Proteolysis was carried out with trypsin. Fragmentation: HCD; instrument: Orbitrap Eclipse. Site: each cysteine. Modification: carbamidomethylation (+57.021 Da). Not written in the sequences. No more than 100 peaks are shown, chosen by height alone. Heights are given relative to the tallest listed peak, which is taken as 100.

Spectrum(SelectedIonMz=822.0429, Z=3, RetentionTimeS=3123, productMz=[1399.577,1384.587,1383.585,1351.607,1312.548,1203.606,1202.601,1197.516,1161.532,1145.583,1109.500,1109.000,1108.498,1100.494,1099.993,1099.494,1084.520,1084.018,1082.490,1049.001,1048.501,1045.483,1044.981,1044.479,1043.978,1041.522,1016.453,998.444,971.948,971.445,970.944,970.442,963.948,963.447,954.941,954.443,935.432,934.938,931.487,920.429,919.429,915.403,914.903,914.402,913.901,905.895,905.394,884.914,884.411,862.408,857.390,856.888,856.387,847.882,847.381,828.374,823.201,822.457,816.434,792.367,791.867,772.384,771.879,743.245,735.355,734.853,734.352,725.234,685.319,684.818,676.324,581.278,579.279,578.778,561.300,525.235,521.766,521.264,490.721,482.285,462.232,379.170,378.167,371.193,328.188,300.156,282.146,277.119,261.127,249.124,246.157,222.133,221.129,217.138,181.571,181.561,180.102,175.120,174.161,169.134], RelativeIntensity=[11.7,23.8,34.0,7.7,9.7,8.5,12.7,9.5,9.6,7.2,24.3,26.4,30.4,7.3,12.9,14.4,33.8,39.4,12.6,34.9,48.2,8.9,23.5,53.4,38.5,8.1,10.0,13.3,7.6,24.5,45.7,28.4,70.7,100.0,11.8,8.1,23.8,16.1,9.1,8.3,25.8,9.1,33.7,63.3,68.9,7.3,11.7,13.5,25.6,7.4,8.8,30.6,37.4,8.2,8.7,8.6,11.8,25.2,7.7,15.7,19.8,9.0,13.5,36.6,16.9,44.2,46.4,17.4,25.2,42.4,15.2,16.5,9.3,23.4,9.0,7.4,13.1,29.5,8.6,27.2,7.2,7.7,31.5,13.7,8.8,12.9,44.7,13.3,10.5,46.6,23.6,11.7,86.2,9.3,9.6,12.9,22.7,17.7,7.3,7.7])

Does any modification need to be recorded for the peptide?
Yes. Modification list: acetylation on K19.

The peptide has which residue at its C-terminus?
Arginine, R.

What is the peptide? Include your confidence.
TFEFLDEDVPDDSSNRDHK(ac)R, 99%

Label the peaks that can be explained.
175.120 → y1
221.129 → a2
222.133 → a2 isotope
249.124 → b2
277.119 → int(FE)
378.167 → b3
379.170 → b3 isotope
482.285 → y3
521.264 → y8 2+
521.766 → y8 2+ isotope
525.235 → b4
578.778 → y9 2+
579.279 → y9 2+ isotope
684.818 → y11 2+
685.319 → y11 2+ isotope
734.352 → y12 2+
734.853 → y12 2+ isotope
735.355 → y12 2+ 2nd isotope
791.867 → y13 2+
792.367 → y13 2+ isotope
847.381 → y14-H2O 2+
847.882 → y14-H2O 2+ isotope
856.387 → y14 2+
856.888 → y14 2+ isotope
857.390 → y14 2+ 2nd isotope
905.394 → y15-NH3 2+
905.895 → y15-NH3 2+ isotope
913.901 → y15 2+
914.402 → y15 2+ isotope
914.903 → y15 2+ 2nd isotope
915.403 → y15 2+ 3rd isotope
970.442 → y16 2+
970.944 → y16 2+ isotope
971.445 → y16 2+ 2nd isotope
971.948 → y16 2+ 3rd isotope
1041.522 → y8
1043.978 → y17 2+
1044.479 → y17 2+ isotope
1044.981 → y17 2+ 2nd isotope
1045.483 → y17 2+ 3rd isotope
1099.494 → y18-H2O 2+
1099.993 → y18-H2O 2+ isotope
1100.494 → y18-H2O 2+ 2nd isotope
1108.498 → y18 2+
1109.000 → y18 2+ isotope
1109.500 → y18 2+ 2nd isotope
1351.607 → y11-NH3

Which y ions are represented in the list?
y1, y3, y8, y9, y11, y12, y13, y14, y15, y16, y17 and y18.